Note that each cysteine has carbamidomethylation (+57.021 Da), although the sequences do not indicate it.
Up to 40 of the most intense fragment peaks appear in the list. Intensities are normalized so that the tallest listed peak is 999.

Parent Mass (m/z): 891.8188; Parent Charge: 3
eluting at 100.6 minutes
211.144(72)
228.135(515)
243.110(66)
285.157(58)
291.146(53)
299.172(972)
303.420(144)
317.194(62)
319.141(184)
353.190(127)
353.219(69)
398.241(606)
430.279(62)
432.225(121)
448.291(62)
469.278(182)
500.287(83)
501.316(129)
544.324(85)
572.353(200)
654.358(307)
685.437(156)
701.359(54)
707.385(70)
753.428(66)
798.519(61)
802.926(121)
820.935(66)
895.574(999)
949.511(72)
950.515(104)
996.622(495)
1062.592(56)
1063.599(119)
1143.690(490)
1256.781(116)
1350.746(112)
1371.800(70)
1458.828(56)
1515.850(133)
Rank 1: (+43.01)-LAAVAQGVAGNYGSDLFTPLLAAIAAR (90%)
Modifications: carbamylation on the N-terminus | Chemical formula: C120H193N33O36 | Calculated mass: 2672.4286 Da | Precursor error: +2.2 ppm | Share of listed intensity explained: 78% | Protein's organism: Candidatus Nitrospira | Order taken from the database: L1-A2, Q6-G7, A9-Y12, A25-R27
Marked peaks:
internal-PL: 211.144
b2: 228.135
internal-AGN: 243.110
internal-QGV: 285.157
b3: 299.172
y3: 317.194
b4: 398.241
y4: 430.279
y9^2: 448.291
b5: 469.278
y5: 501.316
y6: 572.353
b7: 654.358
y7: 685.437
b8: 753.428
y8: 798.519
y9: 895.574
y10: 996.622
y11: 1143.690
y12: 1256.781
y13: 1371.800
y14: 1458.828
y15: 1515.850

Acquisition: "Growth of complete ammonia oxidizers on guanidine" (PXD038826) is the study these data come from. Species sampled: Candidatus Nitrospira inopinata. The digest was prepared with trypsin. Recorded with HCD fragmentation (instrument: Q Exactive HF).